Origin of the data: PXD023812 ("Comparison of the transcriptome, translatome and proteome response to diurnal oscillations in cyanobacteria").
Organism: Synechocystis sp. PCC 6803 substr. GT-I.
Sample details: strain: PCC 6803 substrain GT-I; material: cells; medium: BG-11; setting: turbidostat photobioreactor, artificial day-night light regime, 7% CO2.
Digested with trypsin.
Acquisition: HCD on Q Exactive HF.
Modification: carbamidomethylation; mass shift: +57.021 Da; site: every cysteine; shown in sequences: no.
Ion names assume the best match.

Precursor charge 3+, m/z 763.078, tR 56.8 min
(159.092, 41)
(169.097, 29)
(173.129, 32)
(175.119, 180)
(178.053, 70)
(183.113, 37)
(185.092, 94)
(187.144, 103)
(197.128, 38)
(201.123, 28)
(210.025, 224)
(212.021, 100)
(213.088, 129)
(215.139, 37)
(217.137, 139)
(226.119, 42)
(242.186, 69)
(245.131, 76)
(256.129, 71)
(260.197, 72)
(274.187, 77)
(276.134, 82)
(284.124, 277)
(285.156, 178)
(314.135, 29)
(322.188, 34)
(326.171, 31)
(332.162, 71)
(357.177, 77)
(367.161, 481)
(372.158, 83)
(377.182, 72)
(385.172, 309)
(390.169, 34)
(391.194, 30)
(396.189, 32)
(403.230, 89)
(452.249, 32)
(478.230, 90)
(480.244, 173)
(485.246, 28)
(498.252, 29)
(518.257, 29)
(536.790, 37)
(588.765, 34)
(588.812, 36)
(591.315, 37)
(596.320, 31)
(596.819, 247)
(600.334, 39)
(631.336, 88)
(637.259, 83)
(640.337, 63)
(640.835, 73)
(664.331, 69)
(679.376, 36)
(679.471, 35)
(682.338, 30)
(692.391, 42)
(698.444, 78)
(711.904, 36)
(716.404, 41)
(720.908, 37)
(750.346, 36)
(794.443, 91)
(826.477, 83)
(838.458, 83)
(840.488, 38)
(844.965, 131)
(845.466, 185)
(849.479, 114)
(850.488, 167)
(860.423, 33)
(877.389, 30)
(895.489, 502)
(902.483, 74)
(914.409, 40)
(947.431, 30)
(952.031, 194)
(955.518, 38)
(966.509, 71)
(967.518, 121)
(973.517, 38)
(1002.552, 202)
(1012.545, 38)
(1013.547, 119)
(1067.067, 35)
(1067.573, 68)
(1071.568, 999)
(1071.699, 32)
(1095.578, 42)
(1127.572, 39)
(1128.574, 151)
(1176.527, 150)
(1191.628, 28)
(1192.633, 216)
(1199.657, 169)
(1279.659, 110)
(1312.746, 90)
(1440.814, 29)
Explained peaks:
  175.119 y1
  187.144 internal TI-CO
  197.128 internal TI-H2O
  215.139 internal TI
  242.186 internal LK
  256.129 a3
  274.187 y2
  276.134 internal FQ
  284.124 b3
  357.177 a4
  367.161 b4-H2O
  377.182 internal TFQ
  385.172 b4
  403.230 y3
  478.230 internal TTFQ
  480.244 b5-H2O
  498.252 b5
  518.257 y4
  600.334 y10++
  631.336 y5
  682.338 b7-H2O
  711.904 y12-H2O++
  720.908 y12++
  794.443 y13++
  844.965 y14++
  845.466 y7
  895.489 y15++
  952.031 y16++
  1002.552 y17++
  1067.067 y18++
  1067.573 y18++ M+1
  1071.568 y9
  1095.578 y19++
  1199.657 y10
  1312.746 y11
  1440.814 y12
Hits:
#1 [+26.0157]-AGETITTFQLKPETILDEVR (high)
PTMs: an acetaldehyde adduct on the N-terminus
Explained intensity: 54%
Bond coverage: 17 of 19
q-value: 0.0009
From protein: Aconitate hydratase B (acnB, P74582)
Position in protein: 311-330
Precursor neutral mass: 2286.212 Da